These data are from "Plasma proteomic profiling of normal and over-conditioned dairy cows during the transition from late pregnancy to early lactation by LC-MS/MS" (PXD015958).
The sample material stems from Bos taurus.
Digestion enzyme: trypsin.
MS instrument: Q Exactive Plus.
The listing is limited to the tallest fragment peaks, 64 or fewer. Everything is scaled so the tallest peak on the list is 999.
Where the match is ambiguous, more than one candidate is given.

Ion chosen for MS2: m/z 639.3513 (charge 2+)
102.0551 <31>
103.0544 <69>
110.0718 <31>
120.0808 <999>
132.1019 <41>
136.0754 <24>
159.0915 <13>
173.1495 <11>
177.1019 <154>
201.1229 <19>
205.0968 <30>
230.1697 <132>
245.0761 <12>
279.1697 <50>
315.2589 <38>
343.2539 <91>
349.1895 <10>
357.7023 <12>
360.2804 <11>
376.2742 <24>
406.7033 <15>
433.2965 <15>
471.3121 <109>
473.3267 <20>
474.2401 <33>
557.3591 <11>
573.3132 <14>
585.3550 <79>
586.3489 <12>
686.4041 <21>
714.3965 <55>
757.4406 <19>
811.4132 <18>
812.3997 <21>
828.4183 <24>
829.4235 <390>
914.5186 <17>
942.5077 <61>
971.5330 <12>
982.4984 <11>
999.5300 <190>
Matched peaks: 102.0551 E immonium, 120.0808 F immonium, 132.1019 y(1), 177.1019 internal GF-28, 205.0968 internal GF, 230.1697 cleaved tag, 245.0761 internal ED, 279.1697 y(2), 315.2589 a(1), 343.2539 b(1), 471.3121 b(2), 557.3591 a(3), 585.3550 b(3), 686.4041 a(4), 714.3965 b(4), 811.4132 b(5)-18, 812.3997 b(5)-17, 829.4235 b(5), 914.5186 a(6), 942.5077 b(6), 971.5330 a(7), 982.4984 b(7)-17, 999.5300 b(7)
Call: [TMT6plex]-LQNEDLGFL, high, 99%
Molecular formula: C55[13C]4H93N12[15N]O18
Monoisotopic mass: 1276.6866 Da
Explained intensity: 87%
Backbone bonds with an ion: 8 of 8
Species: Bos taurus
Residues the ladder does not order: none